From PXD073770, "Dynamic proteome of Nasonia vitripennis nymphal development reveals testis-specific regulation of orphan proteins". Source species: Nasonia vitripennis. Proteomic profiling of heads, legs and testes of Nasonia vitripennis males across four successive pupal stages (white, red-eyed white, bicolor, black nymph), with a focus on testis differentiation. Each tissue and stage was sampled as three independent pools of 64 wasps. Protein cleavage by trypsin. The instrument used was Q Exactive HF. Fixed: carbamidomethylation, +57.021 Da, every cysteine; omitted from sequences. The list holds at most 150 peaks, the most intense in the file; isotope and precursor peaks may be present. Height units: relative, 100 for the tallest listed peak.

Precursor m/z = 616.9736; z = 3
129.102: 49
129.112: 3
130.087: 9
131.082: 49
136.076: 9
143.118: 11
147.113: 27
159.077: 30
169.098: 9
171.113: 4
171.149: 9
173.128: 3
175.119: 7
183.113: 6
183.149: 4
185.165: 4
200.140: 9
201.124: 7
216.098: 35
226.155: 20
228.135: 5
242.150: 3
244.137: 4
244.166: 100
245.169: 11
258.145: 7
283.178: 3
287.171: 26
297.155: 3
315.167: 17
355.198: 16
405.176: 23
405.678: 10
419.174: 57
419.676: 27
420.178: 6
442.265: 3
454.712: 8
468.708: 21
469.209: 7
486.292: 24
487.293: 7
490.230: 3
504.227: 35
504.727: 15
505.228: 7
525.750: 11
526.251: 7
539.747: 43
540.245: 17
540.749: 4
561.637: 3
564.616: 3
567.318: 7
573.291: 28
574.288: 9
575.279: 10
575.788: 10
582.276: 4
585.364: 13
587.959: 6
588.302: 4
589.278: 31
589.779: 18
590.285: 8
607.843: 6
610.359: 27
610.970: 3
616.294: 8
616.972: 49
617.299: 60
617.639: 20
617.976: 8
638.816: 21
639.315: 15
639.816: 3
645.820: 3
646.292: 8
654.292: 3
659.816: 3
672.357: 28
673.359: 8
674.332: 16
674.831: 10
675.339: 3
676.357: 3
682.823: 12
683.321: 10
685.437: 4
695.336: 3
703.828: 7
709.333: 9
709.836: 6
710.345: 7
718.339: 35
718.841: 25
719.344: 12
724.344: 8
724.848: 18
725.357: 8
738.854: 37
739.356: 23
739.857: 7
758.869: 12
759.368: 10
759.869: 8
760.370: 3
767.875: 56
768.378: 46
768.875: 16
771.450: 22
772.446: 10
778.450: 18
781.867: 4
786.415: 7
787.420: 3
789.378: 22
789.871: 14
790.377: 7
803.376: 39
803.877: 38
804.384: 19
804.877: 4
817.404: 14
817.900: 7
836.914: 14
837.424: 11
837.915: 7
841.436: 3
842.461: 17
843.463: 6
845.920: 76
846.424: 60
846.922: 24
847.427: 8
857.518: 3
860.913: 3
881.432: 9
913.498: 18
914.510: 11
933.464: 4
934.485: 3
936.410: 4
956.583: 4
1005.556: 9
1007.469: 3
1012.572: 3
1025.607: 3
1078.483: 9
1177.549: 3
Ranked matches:
1. SAGVVAGQEVAAVVAEEPK with a potassium ion in place of a proton (+37.956 Da) (unlocalised) - 0.90
Protein: Uncharacterized protein (A0A7M7IMA8); Location: 364-382; Protein's organism: Nasonia vitripennis; Neutral mass: 1847.899 Da
Matched peaks:
129.10 → y1-H2O
130.09 → y1-NH3
131.08 → a2
143.12 → int(VA-CO)
147.11 → y1
159.08 → b2
171.11 → int(VA)
216.10 → b3
226.16 → y2-H2O
228.14 → int(AGV)
242.15 → int(VAA)
244.17 → y2
245.17 → y2 iso1
287.17 → a4
297.16 → b4-H2O
315.17 → b4
355.20 → y3-H2O
573.29 → y5
610.97 → prec-H2O³⁺
616.97 → prec³⁺
672.36 → y6
673.36 → y6 iso1
682.82 → y13²⁺
683.32 → y13²⁺ iso1
709.33 → y14-H2O²⁺
709.84 → y14-H2O²⁺ iso1
718.34 → y14²⁺
718.84 → y14²⁺ iso1
719.34 → y14²⁺ iso2
758.87 → y15-H2O²⁺
759.37 → y15-H2O²⁺ iso1
759.87 → y15-H2O²⁺ iso2
760.37 → y15-H2O²⁺ iso3
767.88 → y15²⁺
768.38 → y15²⁺ iso1
768.88 → y15²⁺ iso2
817.40 → y16²⁺
817.90 → y16²⁺ iso1
836.91 → y17-H2O²⁺
837.42 → y17-H2O²⁺ iso1
842.46 → y8
843.46 → y8 iso1
845.92 → y17²⁺
846.42 → y17²⁺ iso1
846.92 → y17²⁺ iso2
847.43 → y17²⁺ iso3
881.43 → y18²⁺
913.50 → y9
936.41 → b10
1007.47 → b11
1012.57 → y10
1078.48 → b12
1177.55 → b13